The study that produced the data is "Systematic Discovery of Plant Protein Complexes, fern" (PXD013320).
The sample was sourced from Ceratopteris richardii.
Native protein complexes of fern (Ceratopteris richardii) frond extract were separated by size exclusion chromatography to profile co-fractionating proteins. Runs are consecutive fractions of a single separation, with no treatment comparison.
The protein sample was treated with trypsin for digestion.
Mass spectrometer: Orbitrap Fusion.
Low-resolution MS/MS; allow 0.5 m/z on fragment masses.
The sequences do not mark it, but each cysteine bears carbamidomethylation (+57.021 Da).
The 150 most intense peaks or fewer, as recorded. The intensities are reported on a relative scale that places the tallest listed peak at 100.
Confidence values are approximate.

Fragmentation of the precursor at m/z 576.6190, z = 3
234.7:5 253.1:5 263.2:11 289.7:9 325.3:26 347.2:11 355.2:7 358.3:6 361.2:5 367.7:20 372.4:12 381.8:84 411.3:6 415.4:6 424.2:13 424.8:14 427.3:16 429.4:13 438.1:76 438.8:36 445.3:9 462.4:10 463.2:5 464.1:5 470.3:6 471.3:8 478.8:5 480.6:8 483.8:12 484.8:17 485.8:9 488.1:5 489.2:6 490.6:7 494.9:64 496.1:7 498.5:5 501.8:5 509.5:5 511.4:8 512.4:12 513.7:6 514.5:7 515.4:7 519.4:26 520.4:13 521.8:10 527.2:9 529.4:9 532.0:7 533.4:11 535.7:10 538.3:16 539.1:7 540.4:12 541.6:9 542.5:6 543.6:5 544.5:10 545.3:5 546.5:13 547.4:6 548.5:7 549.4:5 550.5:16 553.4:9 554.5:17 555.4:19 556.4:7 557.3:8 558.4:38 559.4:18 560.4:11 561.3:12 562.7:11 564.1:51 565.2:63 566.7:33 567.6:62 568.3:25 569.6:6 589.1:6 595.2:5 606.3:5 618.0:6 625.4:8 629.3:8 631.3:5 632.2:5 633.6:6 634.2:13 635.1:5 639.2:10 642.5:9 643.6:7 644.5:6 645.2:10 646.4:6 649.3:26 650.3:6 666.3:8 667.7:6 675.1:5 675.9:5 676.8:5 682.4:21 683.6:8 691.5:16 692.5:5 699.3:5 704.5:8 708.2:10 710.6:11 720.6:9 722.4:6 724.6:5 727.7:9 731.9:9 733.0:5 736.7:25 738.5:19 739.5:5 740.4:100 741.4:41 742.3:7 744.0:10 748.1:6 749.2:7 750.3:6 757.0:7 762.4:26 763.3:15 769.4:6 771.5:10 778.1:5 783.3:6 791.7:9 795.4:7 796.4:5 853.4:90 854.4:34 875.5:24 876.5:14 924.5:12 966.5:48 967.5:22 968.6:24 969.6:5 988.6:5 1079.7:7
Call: DHGMHALIIYDDLSK (confidence 99%)
Modified residues: none | Calculated monoisotopic mass: 1726.8349 Da | Precursor mass error: +0.2 ppm | Share of listed intensity explained: 39% | Measured neutral mass: 1726.835 Da
Annotation:
  347.2 y3
  462.4 y4
  740.4 y6
  853.4 y7
  427.3 y7^2+
  966.5 y8
  483.8 y8^2+
  1079.7 y9
  540.4 y9^2+
  738.5 y13^2+
  253.1 b2
  649.3 b6
  325.3 b6^2+
  762.4 b7
  381.8 b7^2+
  875.5 b8
  438.1 b8^2+
  988.6 b9
  494.9 b9^2+
  691.5 b12^2+
  791.7 b14^2+
  445.3 y4-17
  722.4 y6-18
  631.3 b6-18
  650.3 b6 13C
  741.4 y6 13C
  763.3 b7 13C
  854.4 y7 13C
  876.5 b8 13C
  967.5 y8 13C